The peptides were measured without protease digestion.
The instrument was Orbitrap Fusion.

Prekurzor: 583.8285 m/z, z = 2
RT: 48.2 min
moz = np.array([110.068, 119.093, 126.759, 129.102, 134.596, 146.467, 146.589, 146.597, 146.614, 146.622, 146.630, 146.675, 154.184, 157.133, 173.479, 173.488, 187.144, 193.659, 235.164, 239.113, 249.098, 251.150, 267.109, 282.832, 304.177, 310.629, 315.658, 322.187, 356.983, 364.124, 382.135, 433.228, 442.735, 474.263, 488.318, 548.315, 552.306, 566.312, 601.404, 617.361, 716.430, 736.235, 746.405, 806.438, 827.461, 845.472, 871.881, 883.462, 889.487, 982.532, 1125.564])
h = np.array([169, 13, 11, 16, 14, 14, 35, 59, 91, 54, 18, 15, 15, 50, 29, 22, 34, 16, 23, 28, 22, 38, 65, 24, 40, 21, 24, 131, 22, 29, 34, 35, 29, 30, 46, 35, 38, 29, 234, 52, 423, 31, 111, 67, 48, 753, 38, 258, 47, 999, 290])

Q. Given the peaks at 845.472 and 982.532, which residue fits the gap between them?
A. Subtraction gives 137.060, which matches the residue mass of histidine (H) (137.059).

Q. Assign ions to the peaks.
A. 488.318 y4 | 601.404 y5 | 716.430 y6 | 845.472 y7 | 982.532 y8 | 548.315 y9²⁺ | 322.187 b3 | 827.461 y7-H2O | 304.177 b3-H2O | 157.133 a2 | 239.113 internal HE-CO | 249.098 internal HE-H2O | 251.150 internal LH | 267.109 internal HE | 364.124 internal HED-H2O | 382.135 internal HED

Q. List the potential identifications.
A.
  ALHEDLLTRV, probability 99%

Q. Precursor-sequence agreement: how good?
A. A theoretical m/z of 583.8300 puts the error at -2.6 ppm.

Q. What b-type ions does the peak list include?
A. b3.

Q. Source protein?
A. FHF complex subunit HOOK-interacting protein 1B (FHIP1B, Q8N612), residues 100 to 109.